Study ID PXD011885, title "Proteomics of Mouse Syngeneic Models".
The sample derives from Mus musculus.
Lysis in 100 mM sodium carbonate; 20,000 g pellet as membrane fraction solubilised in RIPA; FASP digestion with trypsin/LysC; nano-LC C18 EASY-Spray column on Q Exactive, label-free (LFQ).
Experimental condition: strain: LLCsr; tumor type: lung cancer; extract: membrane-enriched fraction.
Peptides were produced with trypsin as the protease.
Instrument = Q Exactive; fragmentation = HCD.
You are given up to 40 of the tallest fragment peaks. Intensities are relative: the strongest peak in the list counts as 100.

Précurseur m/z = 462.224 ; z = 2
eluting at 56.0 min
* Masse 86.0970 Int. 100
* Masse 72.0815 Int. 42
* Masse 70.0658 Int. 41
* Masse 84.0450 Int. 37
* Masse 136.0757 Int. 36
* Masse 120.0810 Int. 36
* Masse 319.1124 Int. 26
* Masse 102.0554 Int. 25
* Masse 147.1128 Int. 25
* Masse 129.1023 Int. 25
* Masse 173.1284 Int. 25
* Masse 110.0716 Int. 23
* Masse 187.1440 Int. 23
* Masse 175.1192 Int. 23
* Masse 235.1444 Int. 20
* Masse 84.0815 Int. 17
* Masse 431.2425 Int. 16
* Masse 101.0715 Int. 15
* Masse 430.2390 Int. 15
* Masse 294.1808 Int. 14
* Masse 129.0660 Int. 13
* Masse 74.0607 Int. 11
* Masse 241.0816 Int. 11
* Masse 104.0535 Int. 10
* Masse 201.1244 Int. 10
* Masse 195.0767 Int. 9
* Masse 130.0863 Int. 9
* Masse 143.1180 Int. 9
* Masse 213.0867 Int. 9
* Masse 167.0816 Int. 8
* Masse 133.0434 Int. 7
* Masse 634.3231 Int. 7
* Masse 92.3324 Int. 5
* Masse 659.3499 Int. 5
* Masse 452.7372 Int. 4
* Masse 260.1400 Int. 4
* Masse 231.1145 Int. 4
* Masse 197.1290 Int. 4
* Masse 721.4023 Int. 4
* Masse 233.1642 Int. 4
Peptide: EEEELFK
Posterior probability: 0.90
Mods: none; Formula: C41H62N8O16; Monoisotopic mass: 922.4284 Da; Matched intensity: 42%; Cleavages seen: 2 of 6; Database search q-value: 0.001; Precursor neutral mass: 922.433 Da; Order not fixed by the main ion series: E1-L5
Matched peaks:
* 84.05 = imm. E-H2O
* 84.08 = imm. K-NH3
* 86.10 = imm. L/I
* 102.06 = a1
* 120.08 = imm. F
* 129.10 = y1-H2O
* 130.09 = y1-NH3
* 147.11 = y1
* 241.08 = b2-H2O
* 260.14 = y4-NH3 2+
* 294.18 = y2